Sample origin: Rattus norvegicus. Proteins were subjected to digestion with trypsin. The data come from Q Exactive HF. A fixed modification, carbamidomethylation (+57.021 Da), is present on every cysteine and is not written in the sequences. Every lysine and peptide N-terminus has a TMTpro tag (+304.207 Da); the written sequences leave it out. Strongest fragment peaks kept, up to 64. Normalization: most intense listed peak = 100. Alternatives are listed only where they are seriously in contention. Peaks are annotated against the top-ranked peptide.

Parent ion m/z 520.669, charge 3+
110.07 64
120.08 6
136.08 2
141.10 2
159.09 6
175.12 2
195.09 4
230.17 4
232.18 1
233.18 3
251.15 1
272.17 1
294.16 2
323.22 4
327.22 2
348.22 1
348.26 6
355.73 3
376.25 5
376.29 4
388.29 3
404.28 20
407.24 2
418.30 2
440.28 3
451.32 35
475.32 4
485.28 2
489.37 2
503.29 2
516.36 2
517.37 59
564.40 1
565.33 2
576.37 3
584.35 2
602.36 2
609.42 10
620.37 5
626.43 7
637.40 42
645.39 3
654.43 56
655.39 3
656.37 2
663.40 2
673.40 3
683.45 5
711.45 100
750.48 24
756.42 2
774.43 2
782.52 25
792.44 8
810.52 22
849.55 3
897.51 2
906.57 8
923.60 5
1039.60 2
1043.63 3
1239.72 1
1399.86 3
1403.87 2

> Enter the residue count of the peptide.
The peptide is 8 residues long.

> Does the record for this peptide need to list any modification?
The answer is no.

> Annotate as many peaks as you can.
- 110.07: Imm-H
- 159.09: Imm-W
- 195.09: int HG
- 251.15: int LH
- 294.16: int HGV
- 376.29: a1
- 404.28: b1
- 407.24: int LHGV
- 451.32: y1
- 489.37: a2
- 517.37: b2
- 620.37: y2-NH3
- 626.43: a3
- 637.40: y2
- 654.43: b3
- 683.45: a4
- 711.45: b4
- 750.48: y3
- 782.52: a5
- 810.52: b5
- 849.55: y4
- 906.57: y5
- 923.60: b6
- 1043.63: y6

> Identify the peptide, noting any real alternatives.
{"VLHGVLWK": "very high"}